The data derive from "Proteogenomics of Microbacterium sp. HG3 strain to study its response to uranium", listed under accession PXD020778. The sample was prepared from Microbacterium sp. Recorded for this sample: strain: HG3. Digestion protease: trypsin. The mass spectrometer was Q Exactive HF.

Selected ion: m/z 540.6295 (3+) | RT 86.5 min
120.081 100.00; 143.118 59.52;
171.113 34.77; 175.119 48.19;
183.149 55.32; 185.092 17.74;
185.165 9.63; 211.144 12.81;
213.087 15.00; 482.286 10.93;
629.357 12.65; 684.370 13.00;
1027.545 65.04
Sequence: VADPPLPGMIFHLGR - probable, 90%
Mods: none
Monoisotopic mass: 1618.8654 Da
Backbone bonds with an ion: 5 of 14
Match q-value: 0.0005
Precursor neutral mass: 1618.867 Da
Stretches of unproven order: V1-A2, D3-L6, P7-I10, H12-G14
Peaks accounted for:
120.081: imm. F
143.118: a2
171.113: b2
175.119: y1
183.149: internal-PL-CO
185.092: internal-DP-CO
211.144: internal-PL
213.087: internal-DP
482.286: y4
629.357: y5
1027.545: y9